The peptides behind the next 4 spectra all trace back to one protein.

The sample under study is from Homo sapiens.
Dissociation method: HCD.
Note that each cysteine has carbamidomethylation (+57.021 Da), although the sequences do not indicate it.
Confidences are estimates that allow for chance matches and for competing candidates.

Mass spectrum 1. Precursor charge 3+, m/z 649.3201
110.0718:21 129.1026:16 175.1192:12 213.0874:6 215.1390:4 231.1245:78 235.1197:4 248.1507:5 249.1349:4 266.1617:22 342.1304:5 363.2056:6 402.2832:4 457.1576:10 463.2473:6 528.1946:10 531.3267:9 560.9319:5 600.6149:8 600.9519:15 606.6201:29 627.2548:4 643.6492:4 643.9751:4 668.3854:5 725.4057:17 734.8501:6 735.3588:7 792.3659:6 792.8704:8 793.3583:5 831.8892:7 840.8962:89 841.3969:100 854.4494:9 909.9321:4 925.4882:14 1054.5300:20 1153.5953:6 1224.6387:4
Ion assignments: 175.1192 [y1 +R]; 402.2832 [y3 +VK]; 531.3267 [y4 +E]; 668.3854 [y5 +H]; 725.4057 [y6 +G]; 363.2056 [y6^2+]; 854.4494 [y7 +E]; 925.4882 [y8 +A]; 463.2473 [y8^2+]; 1054.5300 [y9 +E]; 1153.5953 [y10 +V]; 1224.6387 [y11 +A]; 734.8501 [y13^2+ +ED]; 792.3659 [y14^2+ +D]; 840.8962 [y15^2+ +P]; 560.9319 [y15^3+]; 606.6201 [y16^3+ +H]; 266.1617 [b2 +KH]; 831.8892 [y15-H2O^2+]; 248.1507 [b2-H2O]; 249.1349 [b2-NH3]; 643.6492 [p-NH3^3+]; 213.0874 [PD internal]; 235.1197 [HP internal]; 342.1304 [PDE internal]; 457.1576 [PDED internal]; 528.1946 [PDEDA internal]; 110.0718 [immonium H]; 792.8704 [y14^2+ isotope]; 841.3969 [y15^2+ isotope]
Top hit: KHPDEDAVEAEGHEVKR 99%

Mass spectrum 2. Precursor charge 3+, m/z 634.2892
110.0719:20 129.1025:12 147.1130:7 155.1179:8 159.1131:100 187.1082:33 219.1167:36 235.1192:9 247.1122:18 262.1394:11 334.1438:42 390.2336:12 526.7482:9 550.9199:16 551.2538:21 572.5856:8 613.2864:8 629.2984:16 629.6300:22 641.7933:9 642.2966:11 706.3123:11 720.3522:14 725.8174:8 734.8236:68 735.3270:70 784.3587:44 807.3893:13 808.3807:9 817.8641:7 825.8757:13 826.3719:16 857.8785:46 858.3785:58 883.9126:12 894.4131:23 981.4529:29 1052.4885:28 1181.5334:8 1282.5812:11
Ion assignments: 147.1130 [y1 +K]; 262.1394 [y2 +D]; 390.2336 [y3 +K]; 720.3522 [y6 +SQD]; 807.3893 [y7 +S]; 894.4131 [y8 +S]; 981.4529 [y9 +S]; 1052.4885 [y10 +A]; 526.7482 [y10^2+]; 1181.5334 [y11 +E]; 1282.5812 [y12 +T]; 641.7933 [y12^2+]; 706.3123 [y13^2+ +E]; 734.8236 [y14^2+ +G]; 784.3587 [y15^2+ +V]; 857.8785 [y16^2+ +M(ox)]; 187.1082 [b2 +SV]; 334.1438 [b3 +M(ox)]; 129.1025 [y1-H2O]; 725.8174 [y14-H2O^2+]; 825.8757 [y16-CH4SO^2+]; 159.1131 [a2]; 219.1167 [VM(ox)-CO internal]; 247.1122 [VM(ox) internal]; 642.2966 [y12^2+ isotope]; 735.3270 [y14^2+ isotope]; 826.3719 [y16-CH4SO^2+ isotope]; 858.3785 [y16^2+ isotope]
Top hit: SVM(ox)VGETEASSSSQDKDK 99%

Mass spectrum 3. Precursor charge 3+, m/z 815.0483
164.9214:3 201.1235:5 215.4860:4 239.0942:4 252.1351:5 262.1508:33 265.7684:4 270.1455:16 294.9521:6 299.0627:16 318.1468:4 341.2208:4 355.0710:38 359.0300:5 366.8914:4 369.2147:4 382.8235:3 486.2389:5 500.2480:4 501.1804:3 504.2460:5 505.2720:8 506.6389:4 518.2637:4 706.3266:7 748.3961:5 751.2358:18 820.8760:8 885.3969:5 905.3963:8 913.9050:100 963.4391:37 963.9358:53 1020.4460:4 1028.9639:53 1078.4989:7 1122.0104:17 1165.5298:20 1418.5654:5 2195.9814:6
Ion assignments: 262.1508 [y2 +SR]; 505.2720 [y4 +KD]; 748.3961 [y6 +KD]; 1078.4989 [y9 +SQD]; 1165.5298 [y10 +S]; 820.8760 [y15^2+]; 885.3969 [y16^2+ +E]; 913.9050 [y17^2+ +G]; 963.4391 [y18^2+ +V]; 1028.9639 [y19^2+ +M]; 1122.0104 [y21^2+ +SV]; 201.1235 [b2 +IS]; 518.2637 [b5 +SVM]; 905.3963 [y17-NH3^2+]; 1020.4460 [y19-NH3^2+]; 270.1455 [b3-H2O]; 369.2147 [b4-H2O]; 500.2480 [b5-H2O]; 318.1468 [SVM internal]; 963.9358 [y18^2+ isotope]
Top hit: ISSVMVGETEASSSSQDKDKDSR 99%

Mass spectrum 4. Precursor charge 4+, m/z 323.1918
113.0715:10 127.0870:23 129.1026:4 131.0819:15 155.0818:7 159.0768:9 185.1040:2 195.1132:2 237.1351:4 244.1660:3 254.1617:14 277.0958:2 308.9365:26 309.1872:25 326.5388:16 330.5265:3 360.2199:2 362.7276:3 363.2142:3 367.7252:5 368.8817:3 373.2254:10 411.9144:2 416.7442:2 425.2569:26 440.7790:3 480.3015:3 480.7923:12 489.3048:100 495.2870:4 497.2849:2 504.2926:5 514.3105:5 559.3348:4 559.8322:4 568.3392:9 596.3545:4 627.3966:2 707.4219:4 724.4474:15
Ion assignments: 244.1660 [y2 +PK]; 514.3105 [y4 +NR]; 627.3966 [y5 +L]; 724.4474 [y6 +P]; 362.7276 [y6^2+]; 440.7790 [y7^2+ +R]; 489.3048 [y8^2+ +P]; 326.5388 [y8^3+]; 360.2199 [y9^3+ +T]; 568.3392 [y10^2+ +G]; 308.9365 [y11^4+ +P]; 155.0818 [b2 +GP]; 129.1026 [y1-H2O]; 497.2849 [y4-NH3]; 707.4219 [y6-NH3]; 480.7923 [y8-NH3^2+]; 559.3348 [y10-H2O^2+]; 127.0870 [a2]; 131.0819 [GT-CO internal]; 159.0768 [GT internal]; 254.1617 [PR internal]; 309.1872 [y11^4+ isotope]; 559.8322 [y10-H2O^2+ isotope]
Top hit: GPGTPRPLNRPK 99%

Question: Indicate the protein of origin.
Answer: Serine/threonine-protein phosphatase 4 regulatory subunit 2 (PPP4R2, Q9NY27).

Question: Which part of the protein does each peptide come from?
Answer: GPGTPRPLNRPK (170-181), KHPDEDAVEAEGHEVKR (231-247), ISSVMVGETEASSSSQDKDKDSR (268-290), SVMVGETEASSSSQDKDK (270-287).

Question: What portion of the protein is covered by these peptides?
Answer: 52 of 417 residues covered (12%).